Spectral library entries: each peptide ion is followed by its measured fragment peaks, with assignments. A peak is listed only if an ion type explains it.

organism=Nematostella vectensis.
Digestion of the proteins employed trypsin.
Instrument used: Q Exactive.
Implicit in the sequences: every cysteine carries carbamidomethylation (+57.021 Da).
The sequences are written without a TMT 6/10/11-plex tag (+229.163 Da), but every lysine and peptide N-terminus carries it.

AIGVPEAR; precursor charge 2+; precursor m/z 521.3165
246.16 (int. 100.0) = y2
175.12 (int. 64.6) = y1
570.38 (int. 62.8) = b4
471.31 (int. 44.6) = b3
230.17 (int. 42.7) = cleaved tag
301.21 (int. 30.0) = b1
796.47 (int. 26.8) = b6
455.22 (int. 24.2) = y4-NH3
542.38 (int. 21.6) = a4
158.09 (int. 16.7) = y1-NH3
227.10 (int. 16.2) = int. PE
741.42 (int. 15.5) = y7
273.21 (int. 15.3) = a1
414.29 (int. 13.7) = b2
229.13 (int. 12.8) = y2-NH3
628.34 (int. 12.7) = y6
472.25 (int. 10.6) = y4
112.09 (int. 9.4) = Imm-R-NH3
768.48 (int. 8.1) = a6
386.29 (int. 6.8) = a2
298.14 (int. 6.2) = int. PEA
199.11 (int. 5.5) = int. PE-CO
571.32 (int. 3.3) = y5
102.05 (int. 2.9) = Imm-E
157.11 (int. 2.9) = y1-H2O
ID confidence: 99%

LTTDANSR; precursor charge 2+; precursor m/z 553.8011
447.23 (int. 100.0) = y4
230.17 (int. 81.6) = cleaved tag
660.37 (int. 75.0) = b4
175.12 (int. 47.2) = y1
764.35 (int. 29.5) = y7
343.25 (int. 26.1) = b1
731.41 (int. 26.0) = b5
158.09 (int. 23.8) = y1-NH3
315.26 (int. 22.4) = a1
845.45 (int. 18.8) = b6
245.12 (int. 18.3) = y2-NH3
444.30 (int. 13.5) = b2
112.09 (int. 12.0) = Imm-R-NH3
359.17 (int. 10.7) = y3-NH3
262.15 (int. 9.7) = y2
663.30 (int. 8.0) = y6
545.35 (int. 5.4) = b3
562.26 (int. 5.2) = y5
376.19 (int. 3.6) = y3
429.22 (int. 3.6) = y4-H2O
817.46 (int. 2.9) = a6
157.11 (int. 2.8) = y1-H2O
527.34 (int. 2.7) = b3-H2O
ID confidence: 99%

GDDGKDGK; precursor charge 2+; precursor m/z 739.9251
1046.55 (int. 100.0) = b6
433.30 (int. 77.4) = y2
962.60 (int. 50.3) = y5
230.17 (int. 34.9) = cleaved tag
517.24 (int. 28.1) = b3
730.92 (int. 22.9) = parent-H2O^2
1077.63 (int. 18.7) = y6
548.32 (int. 12.0) = y3
402.22 (int. 9.6) = b2
530.31 (int. 8.3) = y3-H2O
931.52 (int. 6.8) = b5
903.53 (int. 3.6) = a5
376.27 (int. 3.4) = y1
466.26 (int. 3.3) = b5^2
645.34 (int. 2.8) = int. DDGK
287.19 (int. 2.1) = b1
1028.53 (int. 2.1) = b6-H2O
1103.56 (int. 2.0) = b7
596.83 (int. 1.7) = y7^2
415.29 (int. 1.6) = y2-H2O
453.29 (int. 1.3) = y4^2
ID confidence: 99%

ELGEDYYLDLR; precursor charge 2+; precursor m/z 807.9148
288.20 (int. 100.0) = y2
230.17 (int. 36.2) = cleaved tag
175.12 (int. 34.2) = y1
773.38 (int. 23.1) = b5
359.21 (int. 22.9) = b1
136.08 (int. 20.8) = Imm-Y
331.22 (int. 10.3) = a1
936.45 (int. 7.7) = b6
271.17 (int. 7.5) = y2-NH3
472.30 (int. 7.1) = b2
158.09 (int. 6.4) = y1-NH3
1327.62 (int. 5.7) = b9
842.43 (int. 5.5) = y6
112.09 (int. 4.1) = Imm-R-NH3
658.36 (int. 3.7) = b4
444.30 (int. 3.6) = a2
529.32 (int. 3.3) = b3
1099.51 (int. 3.1) = b7
679.38 (int. 2.1) = y5
102.05 (int. 1.9) = Imm-E
630.37 (int. 1.9) = a4
392.18 (int. 1.7) = int. YLD
386.20 (int. 1.7) = y3-NH3
ID confidence: 99%

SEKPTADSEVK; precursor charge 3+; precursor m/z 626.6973
230.17 (int. 100.0) = cleaved tag
1187.66 (int. 88.6) = b7
691.42 (int. 57.7) = y4
1403.74 (int. 38.0) = b9
376.27 (int. 35.8) = y1
803.50 (int. 31.5) = b3
1075.58 (int. 26.9) = y8
475.34 (int. 26.1) = y2
446.24 (int. 20.0) = b2
775.50 (int. 18.0) = a3
1001.60 (int. 14.4) = b5
1375.74 (int. 14.4) = a9
806.44 (int. 13.6) = y5
1502.80 (int. 12.3) = b10
1044.64 (int. 11.2) = a6
1432.83 (int. 10.9) = y9
1072.64 (int. 9.9) = b6
317.20 (int. 9.9) = b1
973.60 (int. 9.3) = a5
877.48 (int. 8.4) = y6
1274.69 (int. 8.3) = b8
604.38 (int. 6.8) = y3
418.25 (int. 4.9) = a2
978.53 (int. 4.4) = y7
1561.89 (int. 3.9) = y10
289.21 (int. 3.4) = a1
1474.81 (int. 3.1) = a10
900.55 (int. 3.1) = b4
ID confidence: 99%